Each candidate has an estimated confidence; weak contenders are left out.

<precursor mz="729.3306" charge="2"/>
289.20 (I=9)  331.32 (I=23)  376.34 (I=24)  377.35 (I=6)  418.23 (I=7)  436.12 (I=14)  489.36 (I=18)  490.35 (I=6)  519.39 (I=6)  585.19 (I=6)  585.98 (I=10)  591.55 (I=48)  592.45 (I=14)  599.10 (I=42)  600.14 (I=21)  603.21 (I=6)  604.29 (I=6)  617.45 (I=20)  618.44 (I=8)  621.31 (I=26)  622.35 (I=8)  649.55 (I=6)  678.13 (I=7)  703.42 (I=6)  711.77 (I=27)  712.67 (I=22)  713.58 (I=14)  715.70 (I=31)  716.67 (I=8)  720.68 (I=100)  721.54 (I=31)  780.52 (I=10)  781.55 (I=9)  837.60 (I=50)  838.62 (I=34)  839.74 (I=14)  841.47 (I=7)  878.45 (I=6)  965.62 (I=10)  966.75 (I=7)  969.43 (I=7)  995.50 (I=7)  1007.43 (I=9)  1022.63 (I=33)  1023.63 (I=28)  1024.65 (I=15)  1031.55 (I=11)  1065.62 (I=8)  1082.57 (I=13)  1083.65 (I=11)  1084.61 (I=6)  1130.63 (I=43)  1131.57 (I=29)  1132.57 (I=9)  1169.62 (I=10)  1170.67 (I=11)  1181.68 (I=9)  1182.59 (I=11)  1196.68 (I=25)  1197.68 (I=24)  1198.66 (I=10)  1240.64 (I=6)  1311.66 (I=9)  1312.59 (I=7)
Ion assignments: y(3) +AAK = 289.20; y(4) +S = 376.34; y(5) +L = 489.36; y(6) +Q = 617.45; y(7) +Y = 780.52; y(8) +G = 837.60; y(9) +Q = 965.62; y(10) +G = 1022.63; y(11) +C(+71.04) = 1196.68; y(11)++ = 599.10; y(12)++ +T = 649.55; b(3) +C(+57.02)TC(+71.04) = 436.12; b(5) +GQ = 621.31; b(7) +GY = 841.47; b(8) +Q = 969.43; b(9) +L = 1082.57; b(10) +S = 1169.62; b(11) +A = 1240.64; b(12) +A = 1311.66; b(3)-H2O = 418.23; b(5)-H2O = 603.21; b(5)-NH3 = 604.29; p-H2O++ = 720.68; y(4) M+1 = 377.35; y(5) M+1 = 490.35; y(6) M+1 = 618.44; b(5) M+1 = 622.35; y(8) M+1 = 838.62; y(9) M+1 = 966.75; y(10) M+1 = 1023.63; y(11) M+1 = 1197.68; b(12) M+1 = 1312.59
Ranked matches: {"C(+57.02)TC(+71.04)GQGYQLSAAK": "90%"}
Mods: carbamidomethylation on C1 and propionamide on C3 | Elemental formula: C59H96N18O21S2 | Precursor mass error: +1.9 ppm | Matched intensity: 54% | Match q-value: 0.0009 | Protein: Latent-transforming growth factor beta-binding protein 1 (LTBP1, Q14766) | Position in protein: 1103-1115

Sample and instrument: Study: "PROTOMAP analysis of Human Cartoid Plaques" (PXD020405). Source species: Homo sapiens. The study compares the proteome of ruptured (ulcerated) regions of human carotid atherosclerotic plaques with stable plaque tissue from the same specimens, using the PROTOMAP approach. Sample conditions: material: carotid atherosclerotic plaque tissue; clinical group: carotid atherosclerosis; method: SDS-PAGE in-gel tryptic digest, label-free LC-MS/MS; fraction: gel band 2. enzyme=trypsin. Precursors were fragmented using CID. Fragment m/z values are accurate only to about 0.5.